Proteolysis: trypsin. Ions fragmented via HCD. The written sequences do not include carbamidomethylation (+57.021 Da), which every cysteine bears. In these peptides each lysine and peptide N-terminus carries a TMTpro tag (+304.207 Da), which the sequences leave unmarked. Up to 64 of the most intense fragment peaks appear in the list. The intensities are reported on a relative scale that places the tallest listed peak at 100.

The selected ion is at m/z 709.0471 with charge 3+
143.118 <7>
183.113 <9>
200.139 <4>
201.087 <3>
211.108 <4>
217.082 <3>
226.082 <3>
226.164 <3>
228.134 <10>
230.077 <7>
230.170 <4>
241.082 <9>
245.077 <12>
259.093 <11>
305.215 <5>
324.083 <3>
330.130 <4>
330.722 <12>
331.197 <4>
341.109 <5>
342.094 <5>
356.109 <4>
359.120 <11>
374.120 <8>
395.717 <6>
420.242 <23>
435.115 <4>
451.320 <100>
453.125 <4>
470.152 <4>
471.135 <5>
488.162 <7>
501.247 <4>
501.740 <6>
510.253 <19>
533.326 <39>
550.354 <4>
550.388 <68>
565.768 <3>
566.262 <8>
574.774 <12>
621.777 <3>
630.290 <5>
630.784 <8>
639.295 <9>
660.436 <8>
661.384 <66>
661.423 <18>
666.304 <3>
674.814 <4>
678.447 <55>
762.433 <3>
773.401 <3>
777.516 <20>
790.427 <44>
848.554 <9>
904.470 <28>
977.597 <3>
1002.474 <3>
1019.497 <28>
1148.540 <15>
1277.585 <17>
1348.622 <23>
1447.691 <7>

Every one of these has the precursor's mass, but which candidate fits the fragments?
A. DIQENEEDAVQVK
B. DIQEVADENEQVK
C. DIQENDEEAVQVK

C fits best. Matched ions (b and y): 14 for A, 9 for B and 17 for C.

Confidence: almost certain
What each peak is: internal VQ-CO at 200.139 | internal EA at 201.087 | internal DE-CO at 217.082 | y1²⁺ at 226.164 | internal VQ at 228.134 | internal ND at 230.077 | internal EE-H2O at 241.082 | internal DE at 245.077 | internal EE at 259.093 | whole tag at 305.215 | internal EEA at 330.130 | internal END-H2O at 341.109 | internal DEE-H2O at 356.109 | internal END at 359.120 | internal DEE at 374.120 | b1 at 420.242 | y1 at 451.320 | internal ENDE at 488.162 | b2 at 533.326 | y2 at 550.388 | y3-H2O at 660.436 | b3 at 661.384 | y3-NH3 at 661.423 | y3 at 678.447 | a4 at 762.433 | b4-NH3 at 773.401 | y4 at 777.516 | b4 at 790.427 | y5 at 848.554 | b5 at 904.470 | y6 at 977.597 | b6-NH3 at 1002.474 | b6 at 1019.497 | b7 at 1148.540 | b8 at 1277.585 | b9 at 1348.622 | b10 at 1447.691